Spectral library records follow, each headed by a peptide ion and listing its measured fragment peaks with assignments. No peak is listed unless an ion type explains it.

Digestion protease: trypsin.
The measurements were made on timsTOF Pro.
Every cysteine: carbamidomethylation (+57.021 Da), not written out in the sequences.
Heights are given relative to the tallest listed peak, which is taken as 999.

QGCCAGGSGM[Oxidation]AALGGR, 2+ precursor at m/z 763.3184
1525.627 : 999 <precursor>; 949.451 : 847 <y(11)>
1020.491 : 258 <y(12)>; 835.408 : 242 <y(9)>
577.181 : 230 <b(5)>; 892.435 : 219 <y(10)>
1124.396 : 147 <b(12)>; 617.177 : 129 <b(6)-NH3>
544.319 : 123 <y(6)>; 956.485 : 116 <y(12)-CH4SO>
748.377 : 116 <y(8)>; 346.122 : 100 <b(3)>
1180.516 : 98 <y(13)>; 761.230 : 91 <b(8)-NH3>
Posterior probability: 99%